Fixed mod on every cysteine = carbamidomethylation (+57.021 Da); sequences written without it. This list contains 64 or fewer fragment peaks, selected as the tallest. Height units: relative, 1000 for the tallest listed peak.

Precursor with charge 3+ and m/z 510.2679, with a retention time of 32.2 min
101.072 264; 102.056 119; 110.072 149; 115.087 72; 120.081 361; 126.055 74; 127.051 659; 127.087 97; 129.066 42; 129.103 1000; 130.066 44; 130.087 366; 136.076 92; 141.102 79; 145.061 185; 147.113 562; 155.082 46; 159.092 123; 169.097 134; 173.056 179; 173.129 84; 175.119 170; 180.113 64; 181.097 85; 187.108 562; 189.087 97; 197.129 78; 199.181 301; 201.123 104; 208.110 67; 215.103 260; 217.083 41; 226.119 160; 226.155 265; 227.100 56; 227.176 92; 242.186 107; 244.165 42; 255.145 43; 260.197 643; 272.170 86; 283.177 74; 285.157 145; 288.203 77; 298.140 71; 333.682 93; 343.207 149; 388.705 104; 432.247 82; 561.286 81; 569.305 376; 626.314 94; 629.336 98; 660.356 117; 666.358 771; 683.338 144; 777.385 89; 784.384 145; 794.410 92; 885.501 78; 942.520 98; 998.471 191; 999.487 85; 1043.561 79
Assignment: GDVDVTGPKVEGDLK
Assignment confidence: confident, 99%
Calculated mass: 1527.7781 Da | Error: +2.5 ppm | Protein match: Neuroblast differentiation-associated protein AHNAK (AHNAK, Q09666) | Position in protein: 2851-2865
Annotated peaks: 102.06 [immonium E], 129.10 [y1-H2O], 130.09 [y1-NH3], 145.06 [a2], 147.11 [y1], 173.06 [b2], 208.11 [y4-NH3 2+], 242.19 [y2-H2O], 260.20 [y2], 283.18 [internal-GPK], 432.25 [y4], 561.29 [y5], 626.31 [internal-PKVEGD], 629.34 [y12 2+], 660.36 [y6], 683.34 [b14-NH3 2+], 885.50 [y8], 942.52 [y9], 1043.56 [y10]

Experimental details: Origin (species): Homo sapiens. The sample: strain: primary human umbilical vein endothelial cells (HUVEC); material: cells; extract: nuclear protein fraction; treatment: untreated control; method: Q Exactive, data-dependent label-free. Protein cleavage by trypsin. Ion dissociation was performed by HCD.